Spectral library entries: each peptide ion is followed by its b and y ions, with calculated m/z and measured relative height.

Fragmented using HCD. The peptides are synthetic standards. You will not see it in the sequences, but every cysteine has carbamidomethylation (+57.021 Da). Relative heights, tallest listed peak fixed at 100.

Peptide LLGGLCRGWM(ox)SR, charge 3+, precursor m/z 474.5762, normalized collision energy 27
1) (175.119,1) y1+
2) (205.097,1) y3++
3) (227.175,6) b2+
4) (262.151,1) y2+
5) (284.197,1) b3+
6) (341.218,1) b4+
7) (404.698,1) y6++
8) (484.713,1) y7++
9) (541.255,1) y8++
10) (569.766,4) y9++
11) (598.277,100) y10++
12) (652.287,1) y5+
13) (654.819,32) y11++

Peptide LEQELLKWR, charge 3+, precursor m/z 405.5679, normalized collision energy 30
1) (175.119,28) y1+
2) (243.134,22) b2+
3) (245.150,3) y3++
4) (301.692,7) y4++
5) (358.234,13) y5++
6) (361.198,69) y2+
7) (371.193,9) b3+
8) (422.756,13) y6++
9) (486.785,25) y7++
10) (489.293,100) y3+
11) (500.235,8) b4+
12) (551.306,52) y8++
13) (602.377,86) y4+
14) (613.319,2) b5+
15) (715.461,66) y5+
16) (844.504,62) y6+

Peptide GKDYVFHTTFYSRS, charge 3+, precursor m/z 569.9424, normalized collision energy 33
1) (106.050,3) y1+
2) (186.124,51) b2+
3) (262.151,3) y2+
4) (301.151,24) b3+
5) (349.183,12) y3+
6) (424.208,14) b7++
7) (464.214,7) b4+
8) (474.732,7) b8++
9) (499.738,41) y8++
10) (512.246,29) y4+
11) (563.282,7) b5+
12) (573.272,27) y9++
13) (622.807,16) y10++
14) (659.315,46) y5+
15) (704.338,21) y11++
16) (710.351,16) b6+
17) (760.362,74) y6+
18) (761.852,64) y12++
19) (847.410,6) b7+
20) (861.410,100) y7+
21) (998.469,36) y8+
22) (1145.537,23) y9+
23) (1244.606,2) y10+

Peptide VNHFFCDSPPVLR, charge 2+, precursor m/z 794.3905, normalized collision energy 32
1) (175.119,21) y1+
2) (351.178,65) b3+
3) (581.377,22) y5+
4) (668.409,60) y6+
5) (687.835,46) y11++
6) (783.436,10) y7+
7) (943.467,38) y8+
8) (1090.535,100) y9+
9) (1237.603,59) y10+
10) (1374.662,6) y11+

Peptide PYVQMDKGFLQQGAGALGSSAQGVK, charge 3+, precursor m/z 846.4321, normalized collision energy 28
1) (147.113,9) y1+
2) (246.181,3) y2+
3) (261.123,72) b2+
4) (303.203,11) y3+
5) (360.192,33) b3+
6) (431.261,8) y4+
7) (488.250,24) b4+
8) (502.298,7) y5+
9) (589.330,9) y6+
10) (590.297,4) b10++
11) (615.826,7) y14++
12) (619.291,12) b5+
13) (654.326,13) b11++
14) (676.362,16) y7+
15) (679.855,4) y15++
16) (718.356,22) b12++
17) (733.384,100) y8+
18) (746.866,14) b13++
19) (782.385,19) b14++
20) (810.896,12) b15++
21) (862.413,9) b7+
22) (902.489,8) y19++
23) (917.505,20) y10+
24) (931.467,4) b18++
25) (960.003,9) y20++
26) (974.527,78) y11+
27) (1025.523,20) y21++
28) (1045.564,25) y12+
29) (1066.503,13) b9+
30) (1089.552,18) y22++
31) (1102.585,60) y13+
32) (1139.086,35) y23++
33) (1179.587,17) b10+
34) (1220.618,11) y24++
35) (1230.644,17) y14+
36) (1307.645,14) b11+
37) (1358.702,6) y15+
38) (1435.704,4) b12+